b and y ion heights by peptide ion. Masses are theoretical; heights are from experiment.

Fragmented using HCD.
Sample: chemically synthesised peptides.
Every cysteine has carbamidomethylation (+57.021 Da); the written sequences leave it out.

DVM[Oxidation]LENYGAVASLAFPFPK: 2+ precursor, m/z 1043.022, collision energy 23
215.10	30 b2
244.17	370 y2
362.14	640 b3
391.23	50 y3
475.22	320 b4
488.29	1000 y4
604.26	410 b5
635.36	670 y5
706.39	280 y6
718.31	190 b6
819.48	130 y7
862.46	20 y16²⁺
881.37	670 b7
906.51	400 y8
935.97	180 y17²⁺
938.39	90 b8
977.55	750 y9
985.51	20 y18²⁺
1009.43	240 b9
1076.61	430 y10
1108.50	280 b10
1147.65	180 y11
1179.54	170 b11
1204.67	860 y12
1266.57	40 b12
1367.74	250 y13
1379.65	40 b13
1450.69	120 b14
1481.78	310 y14
1597.76	80 b15
1610.82	110 y15
1723.91	50 y16

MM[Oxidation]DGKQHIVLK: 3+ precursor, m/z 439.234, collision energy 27
147.11	340 y1
260.20	260 y2
279.08	160 b2
305.21	100 y5²⁺
354.15	10 b6²⁺
359.27	220 y3
369.24	10 y6²⁺
394.11	60 b3
422.68	160 b7²⁺
433.28	20 y7²⁺
461.80	360 y8²⁺
472.35	160 y4
479.22	220 b8²⁺
519.31	1000 y9²⁺
528.75	280 b9²⁺
579.23	20 b5
585.29	130 b10²⁺
592.83	970 y10²⁺
609.41	150 y5
707.29	10 b6
737.47	90 y6
844.34	50 b7
922.58	20 y8

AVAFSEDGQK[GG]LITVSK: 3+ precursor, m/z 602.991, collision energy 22
171.11	230 b2
234.14	30 y2
242.15	80 b3
333.21	10 y3
389.22	10 b4
434.26	40 y4
451.79	10 y7²⁺
544.33	10 y9²⁺
547.34	30 y5
601.84	20 y10²⁺
660.43	20 y6
666.36	30 y11²⁺
709.88	200 y12²⁺
783.41	250 y13²⁺
818.93	1000 y14²⁺
868.46	10 y15²⁺
1087.65	10 y9

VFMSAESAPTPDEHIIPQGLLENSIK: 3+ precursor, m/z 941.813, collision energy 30
147.11	50 y1
247.14	520 b2
260.20	50 y2
347.23	60 y3
378.18	30 b3
461.27	90 y4
465.22	20 b4
536.25	30 b5
549.81	50 y10²⁺
590.31	80 y5
703.40	70 y6
795.95	20 y14²⁺
873.50	90 y8
901.99	300 y16²⁺
952.51	80 y17²⁺
1001.04	470 y18²⁺
1036.55	160 y19²⁺
1080.07	180 y20²⁺
1098.62	1000 y10
1144.59	110 y21²⁺
1180.11	100 y22²⁺
1211.70	230 y11
1223.63	110 y23²⁺
1289.15	30 y24²⁺
1324.78	100 y12
1461.84	50 y13

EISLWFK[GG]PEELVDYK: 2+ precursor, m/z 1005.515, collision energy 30
147.11	80 y1
243.13	130 b2
310.18	280 y2
330.17	270 b3
443.25	130 b4
524.27	100 y4
617.82	30 y9²⁺
629.33	130 b5
637.36	70 y5
691.35	30 y10²⁺
766.40	60 y6
776.40	140 b6
784.39	40 y11²⁺
793.42	40 b12²⁺
992.49	1000 y8
1018.54	90 b7
1234.63	210 y9
1381.70	190 y10
1567.78	60 y11

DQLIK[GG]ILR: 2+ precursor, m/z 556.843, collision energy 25
175.12	270 y1
244.09	1000 b2
288.20	240 y2
357.18	470 b3
401.29	270 y3
435.30	250 y6²⁺
470.26	310 b4
499.33	140 y7²⁺
643.42	860 y4
712.40	160 b5
756.51	800 y5
825.48	120 b6
869.59	980 y6
938.57	150 b7

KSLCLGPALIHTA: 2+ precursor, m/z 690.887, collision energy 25
191.10	70 y2
216.13	50 b2
328.16	540 y3
329.22	50 b3
414.23	20 b8²⁺
441.25	90 y4
470.77	30 b9²⁺
489.25	60 b4
526.78	10 y10²⁺
527.31	20 b10²⁺
554.33	40 y5
595.84	1000 b11²⁺
602.33	180 b5
626.84	10 y12²⁺
646.36	860 b12²⁺
659.35	110 b6
722.42	110 y7
779.44	240 y8
827.44	70 b8
892.53	120 y9
940.53	220 b9
1052.56	100 y10
1053.61	700 b10
1165.64	50 y11
1190.67	50 b11
1252.67	100 y12

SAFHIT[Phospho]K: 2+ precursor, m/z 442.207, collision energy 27
147.11	430 y1
159.08	1000 b2
306.14	90 b3
443.20	390 b4
556.29	290 b5
578.27	60 y4
725.34	150 y5

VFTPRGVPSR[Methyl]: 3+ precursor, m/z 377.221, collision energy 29
187.11	10 y3²⁺
189.13	120 y1
247.14	40 b2
276.17	20 y2
343.21	10 y6²⁺
348.19	10 b3
373.22	80 y3
391.74	210 y7²⁺
442.26	510 y8²⁺
472.29	10 y4
515.79	1000 y9²⁺
529.31	90 y5
601.35	30 b5
658.37	20 b6

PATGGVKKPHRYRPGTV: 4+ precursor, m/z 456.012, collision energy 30
110.07	77 imm. H
118.09	19 y1
169.10	115 b2
270.14	38 b3
370.23	38 b8²⁺
384.19	96 b5
404.23	19 y10³⁺
446.93	58 y11³⁺
483.26	38 b6
498.96	58 y13³⁺
517.97	269 y14³⁺
541.80	923 y9²⁺
551.65	808 y15³⁺
575.33	1000 y16³⁺
605.84	404 y10²⁺
611.35	19 b7
669.89	289 y11²⁺
692.37	19 y6
747.94	58 y13²⁺
776.45	289 y14²⁺

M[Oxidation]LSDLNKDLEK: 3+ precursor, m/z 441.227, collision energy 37
147.11	1000 y1
261.13	150 b2
276.16	400 y2
316.68	70 y5²⁺
348.16	30 b3
373.71	130 y6²⁺
389.24	540 y3
430.25	150 y7²⁺
463.19	80 b4
487.76	90 y8²⁺
504.27	820 y4
531.28	170 y9²⁺
632.36	400 y5
746.40	360 y6
859.49	100 y7
933.43	10 b8
974.52	50 y8
1061.55	30 y9